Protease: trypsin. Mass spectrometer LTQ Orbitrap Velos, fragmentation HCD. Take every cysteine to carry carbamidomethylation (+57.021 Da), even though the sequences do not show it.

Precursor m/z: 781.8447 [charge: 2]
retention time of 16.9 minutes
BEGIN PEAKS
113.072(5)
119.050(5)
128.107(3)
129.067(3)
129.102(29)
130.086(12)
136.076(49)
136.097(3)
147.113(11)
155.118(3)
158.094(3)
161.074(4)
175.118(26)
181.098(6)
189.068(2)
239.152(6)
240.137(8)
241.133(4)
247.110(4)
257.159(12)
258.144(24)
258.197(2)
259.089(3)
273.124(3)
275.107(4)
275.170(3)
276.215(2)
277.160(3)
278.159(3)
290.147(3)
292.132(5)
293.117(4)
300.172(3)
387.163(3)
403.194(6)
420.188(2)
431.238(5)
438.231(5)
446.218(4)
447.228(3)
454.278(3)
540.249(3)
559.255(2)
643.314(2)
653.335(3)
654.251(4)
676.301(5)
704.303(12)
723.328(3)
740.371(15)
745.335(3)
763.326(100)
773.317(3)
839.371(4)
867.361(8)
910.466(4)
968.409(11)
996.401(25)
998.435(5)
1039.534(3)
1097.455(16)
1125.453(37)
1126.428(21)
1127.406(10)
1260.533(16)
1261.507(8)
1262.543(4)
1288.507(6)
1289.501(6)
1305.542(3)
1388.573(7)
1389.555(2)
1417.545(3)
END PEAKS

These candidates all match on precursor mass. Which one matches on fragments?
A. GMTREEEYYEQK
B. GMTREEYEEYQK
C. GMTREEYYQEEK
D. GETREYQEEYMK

Answer: B
Count of matched b and y ions: 7 for A, 10 for B, 5 for C and 1 for D.

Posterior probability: 0.99
Annotation: Y immonium (136.076) | b9 (1125.453) | y1-H2O (129.102) | b8 (996.401) | y2-NH3 (258.144) | a9 (1097.455) | y1-NH3 (130.086) | y2-H2O (257.159) | b6 (704.303) | a8 (968.409) | y1 (147.113) | b7 (867.361) | b10 iso1 (1289.501) | b10 (1288.507) | a6 (676.301) | y3 (438.231) | b4 (446.218) | a2 (161.074) | a7 (839.371) | parent-NH3(2+) (773.317) | y2 (275.170) | b2 (189.068)